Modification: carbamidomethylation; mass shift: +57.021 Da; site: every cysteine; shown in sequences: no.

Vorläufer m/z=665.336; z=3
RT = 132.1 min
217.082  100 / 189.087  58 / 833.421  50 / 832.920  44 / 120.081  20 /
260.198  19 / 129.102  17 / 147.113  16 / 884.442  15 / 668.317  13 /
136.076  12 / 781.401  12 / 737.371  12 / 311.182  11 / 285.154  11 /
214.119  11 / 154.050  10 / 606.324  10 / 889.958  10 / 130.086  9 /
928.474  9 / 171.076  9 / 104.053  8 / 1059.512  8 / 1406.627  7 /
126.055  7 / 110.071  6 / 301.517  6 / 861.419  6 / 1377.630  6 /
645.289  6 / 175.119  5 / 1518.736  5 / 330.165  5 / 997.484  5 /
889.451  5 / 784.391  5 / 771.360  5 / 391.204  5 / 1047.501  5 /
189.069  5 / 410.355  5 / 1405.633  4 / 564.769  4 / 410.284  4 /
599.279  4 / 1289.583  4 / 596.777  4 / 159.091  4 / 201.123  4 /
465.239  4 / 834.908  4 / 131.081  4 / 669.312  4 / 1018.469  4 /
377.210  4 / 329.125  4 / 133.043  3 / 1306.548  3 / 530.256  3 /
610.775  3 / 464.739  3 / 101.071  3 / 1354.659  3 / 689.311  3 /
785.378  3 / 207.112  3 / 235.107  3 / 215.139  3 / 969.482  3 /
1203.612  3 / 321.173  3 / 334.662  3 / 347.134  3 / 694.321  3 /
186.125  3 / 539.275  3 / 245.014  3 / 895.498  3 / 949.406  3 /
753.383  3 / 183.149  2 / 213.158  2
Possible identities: {"SELPGRPMELFMCSVLK": "confident"}
Elemental formula: C87H144N22O25S3
Theoretical neutral mass: 1992.9835 Da
Backbone bonds with an ion: 10 of 16
From protein: small monomeric GTPase (DPMN_032545, A0A9D4M4X2)
Location: 161-177
Precursor neutral mass: 1992.986 Da
Order taken from the database: S1-E2, G5-R6, P7-E9, C13-V15
Peak assignments: Imm-M at 104.053; Imm-F at 120.081; y1-H2O at 129.102; y1-NH3 at 130.086; Imm-C(cam) at 133.043; y1 at 147.113; a2 at 189.087; VL internal at 213.158; y4-NH3²⁺ at 215.139; b2 at 217.082; y2 at 260.198; PGR internal at 311.182; b3 at 330.165; PGRPM internal at 539.275; y5 at 606.324; PGRPME internal at 668.317; y11-NH3²⁺ at 669.312; y6 at 737.371; y13²⁺ at 784.391; y14²⁺ at 832.920; y14²⁺ isotope at 833.421; y7 at 884.442; y15²⁺ at 889.451; y15²⁺ isotope at 889.958; a9 at 969.482; b9 at 997.484; y11 at 1354.659

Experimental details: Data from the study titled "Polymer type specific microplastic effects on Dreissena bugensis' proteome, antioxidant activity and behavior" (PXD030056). Source species: Dreissena rostriformis bugensis. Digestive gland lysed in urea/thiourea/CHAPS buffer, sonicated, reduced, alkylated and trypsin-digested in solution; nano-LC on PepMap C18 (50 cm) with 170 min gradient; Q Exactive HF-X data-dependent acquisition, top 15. The sample: material: digestive gland. Peptides were produced with trypsin as the protease. The instrument in this experiment was Q Exactive HF-X.